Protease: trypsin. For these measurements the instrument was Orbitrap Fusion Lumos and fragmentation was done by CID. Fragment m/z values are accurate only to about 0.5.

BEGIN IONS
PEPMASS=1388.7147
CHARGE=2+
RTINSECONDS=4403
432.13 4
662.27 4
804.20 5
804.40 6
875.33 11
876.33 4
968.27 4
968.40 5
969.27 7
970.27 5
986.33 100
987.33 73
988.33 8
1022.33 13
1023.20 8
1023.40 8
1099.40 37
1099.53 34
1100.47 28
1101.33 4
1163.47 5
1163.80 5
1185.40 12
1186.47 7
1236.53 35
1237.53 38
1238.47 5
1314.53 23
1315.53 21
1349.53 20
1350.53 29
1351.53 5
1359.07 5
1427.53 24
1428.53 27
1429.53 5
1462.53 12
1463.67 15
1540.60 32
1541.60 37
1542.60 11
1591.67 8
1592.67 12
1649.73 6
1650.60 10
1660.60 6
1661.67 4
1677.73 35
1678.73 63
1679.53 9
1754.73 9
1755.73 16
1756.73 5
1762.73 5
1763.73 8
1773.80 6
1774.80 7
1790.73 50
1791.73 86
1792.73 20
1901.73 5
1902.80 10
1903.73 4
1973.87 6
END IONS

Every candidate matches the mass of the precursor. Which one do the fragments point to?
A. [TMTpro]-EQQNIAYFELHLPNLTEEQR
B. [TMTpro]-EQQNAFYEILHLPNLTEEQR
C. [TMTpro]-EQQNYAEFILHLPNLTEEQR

Candidate B.

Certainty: 99%
Peak assignments: 432.13 (y3); 986.33 (y8); 1099.40 (y9); 1236.53 (y10); 1349.53 (y11); 1462.53 (y12); 1591.67 (y13); 1754.73 (y14); 1901.73 (y15); 804.40 (b4); 875.33 (b5); 1022.33 (b6); 1185.40 (b7); 1314.53 (b8); 1427.53 (b9); 1540.60 (b10); 1677.73 (b11); 1790.73 (b12); 1237.53 (b18²⁺); 968.40 (y8-H2O); 969.27 (y8-NH3); 1660.60 (b11-NH3); 1773.80 (b12-NH3); 1649.73 (a11); 1762.73 (a12); 1973.87 (a14); 876.33 (b5+i); 970.27 (y8-NH3+i); 987.33 (y8+i); 1023.20 (b6+i); 1186.47 (b7+i); 1315.53 (b8+i); 1541.60 (b10+i); 1661.67 (b11-NH3+i); 1774.80 (b12-NH3+i)